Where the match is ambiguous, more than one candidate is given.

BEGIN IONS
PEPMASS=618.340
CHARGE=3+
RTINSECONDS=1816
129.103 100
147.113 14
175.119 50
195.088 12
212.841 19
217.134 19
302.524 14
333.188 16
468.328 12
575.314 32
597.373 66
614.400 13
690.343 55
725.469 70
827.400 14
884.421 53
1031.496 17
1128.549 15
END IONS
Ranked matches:
#1 RVVIEKPFGHDLESAR - 0.99
Modifications: none
Molecular formula: C82H133N25O24
Theoretical neutral mass: 1851.9955 Da
Source protein: Glucose-6-phosphate dehydrogenase (zwf, A0ACD4BAP3)
Neutral mass: 1851.998 Da
Residues the ladder does not order: R1-I4, L12-E13, S14-A15
Fragment matches: y1 = 175.119, int GH = 195.088, y3 = 333.188, b4 = 468.328, y5 = 575.314, b5 = 597.373, y6 = 690.343, b6 = 725.469, y7 = 827.400, y8 = 884.421, y9 = 1031.496, y10 = 1128.549

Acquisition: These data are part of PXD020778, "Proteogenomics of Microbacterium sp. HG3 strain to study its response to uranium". Sample origin: Microbacterium sp. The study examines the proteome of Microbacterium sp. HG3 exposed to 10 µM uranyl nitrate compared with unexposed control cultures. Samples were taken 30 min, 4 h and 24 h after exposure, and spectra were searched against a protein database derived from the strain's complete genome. Experimental condition: strain: HG3. For digestion, trypsin was used. What were the spectra measured on? Q Exactive HF.